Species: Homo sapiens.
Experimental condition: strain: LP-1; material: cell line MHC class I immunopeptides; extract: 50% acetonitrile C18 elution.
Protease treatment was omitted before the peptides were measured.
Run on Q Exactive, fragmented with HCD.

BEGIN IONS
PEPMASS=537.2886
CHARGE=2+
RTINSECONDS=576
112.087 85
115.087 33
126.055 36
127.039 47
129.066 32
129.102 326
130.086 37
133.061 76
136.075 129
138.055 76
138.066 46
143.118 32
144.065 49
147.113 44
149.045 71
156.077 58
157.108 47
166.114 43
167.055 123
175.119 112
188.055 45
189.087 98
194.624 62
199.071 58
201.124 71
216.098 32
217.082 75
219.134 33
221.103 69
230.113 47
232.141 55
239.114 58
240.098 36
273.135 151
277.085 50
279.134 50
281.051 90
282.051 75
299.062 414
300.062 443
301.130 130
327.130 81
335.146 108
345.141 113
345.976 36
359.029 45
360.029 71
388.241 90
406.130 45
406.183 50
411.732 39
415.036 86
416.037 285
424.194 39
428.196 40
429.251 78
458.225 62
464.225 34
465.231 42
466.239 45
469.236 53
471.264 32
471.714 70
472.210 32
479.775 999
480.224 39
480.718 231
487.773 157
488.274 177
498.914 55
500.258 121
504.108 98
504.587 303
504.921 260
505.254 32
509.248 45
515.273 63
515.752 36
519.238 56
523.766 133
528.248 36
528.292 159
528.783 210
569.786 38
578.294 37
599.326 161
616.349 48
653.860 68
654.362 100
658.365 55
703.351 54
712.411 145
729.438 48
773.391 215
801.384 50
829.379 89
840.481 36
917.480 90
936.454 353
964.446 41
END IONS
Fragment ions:
175.119	y1
232.141	y2
388.241	y3
616.349	y5
729.438	y6
429.251	y7++
479.775	y8++
217.082	b2
345.141	b3
458.225	b4
157.108	y1-H2O
500.258	y4-NH3
599.326	y5-NH3
712.411	y6-NH3
471.264	y8-NH3++
199.071	b2-H2O
327.130	b3-H2O
189.087	a2
112.087	imm R-NH3
Leading candidate: DTQLVERGR, 0.99
Modified residues: none
Calculated monoisotopic mass: 1072.5625 Da
Explained intensity: 25%
Bonds covered: 7 of 8
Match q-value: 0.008
Residues the ladder does not order: V5-E6